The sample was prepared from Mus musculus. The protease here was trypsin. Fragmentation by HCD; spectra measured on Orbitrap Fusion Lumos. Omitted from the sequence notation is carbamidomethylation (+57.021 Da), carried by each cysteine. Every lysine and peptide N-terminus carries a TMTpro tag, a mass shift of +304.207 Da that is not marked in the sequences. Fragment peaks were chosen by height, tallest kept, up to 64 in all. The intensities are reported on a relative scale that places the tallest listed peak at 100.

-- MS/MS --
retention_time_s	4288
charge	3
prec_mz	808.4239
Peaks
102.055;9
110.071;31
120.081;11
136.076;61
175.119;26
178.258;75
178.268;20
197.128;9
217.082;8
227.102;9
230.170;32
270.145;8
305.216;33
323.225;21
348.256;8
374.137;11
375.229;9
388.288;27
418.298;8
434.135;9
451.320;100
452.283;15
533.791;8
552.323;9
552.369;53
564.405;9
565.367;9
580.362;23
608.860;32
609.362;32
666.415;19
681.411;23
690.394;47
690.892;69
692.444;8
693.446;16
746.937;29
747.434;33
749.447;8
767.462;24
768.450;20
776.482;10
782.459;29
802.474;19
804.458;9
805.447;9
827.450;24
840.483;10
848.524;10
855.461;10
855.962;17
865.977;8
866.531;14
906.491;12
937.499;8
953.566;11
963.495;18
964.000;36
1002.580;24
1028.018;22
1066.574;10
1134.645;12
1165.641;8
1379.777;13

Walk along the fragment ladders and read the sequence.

From precursor m/z 808.4239 and charge 3+, the neutral mass comes to 2422.250 Da.

y ladder (C-terminus first), start = water + proton (19.018):
y1 451.320: +432.302 = K(+304.21)
y2 580.362: +129.042 = E
y3 693.446: +113.084 = L/I
y4 840.483: +147.037 = M(+15.99)
y6 1066.574: +226.091 = a gap (could be E + P, in either order)
The whole peptide (MH+) lies 1356.68 above the last y ion, matching a stretch that the mass alone does not identify

From the N-terminus, the b series, with one proton (1.007) as its origin:
b1 452.283: +451.276 = F with the terminal +304.21
b2 565.367: +113.084 = L/I
b3 666.415: +101.048 = T
b4 767.462: +101.047 = T
b5 866.531: +99.069 = V
b6 953.566: +87.035 = S

The complement of y 1066.574 lies 404.12 from b 953.566: a stretch that the mass alone does not identify

Partial sequence: FLTTVS<404.12><226.091>M[Oxidation]LEK. L is written for L/I.

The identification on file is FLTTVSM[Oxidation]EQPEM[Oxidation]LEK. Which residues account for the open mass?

Gap 404.12 -> M[Oxidation]EQ (404.137)
Gap 226.091 -> PE (226.095)
Peptide mass: 2422.262 Da (calculated).

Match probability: 90%
Interpreted peaks:
451.320: y1
305.216: cleaved tag
767.462: b4
1002.580: y6-CH4SO
580.362: y2
666.415: b3
693.446: y3
452.283: b1
866.531: b5
374.137: int. PEM[Oxidation]
120.081: F immonium
953.566: b6
848.524: b5-H2O
1066.574: y6
776.482: y4-CH4SO
840.483: y4
565.367: b2
102.055: E immonium
749.447: b4-H2O
533.791: y6 2+
1165.641: b8-CH4SO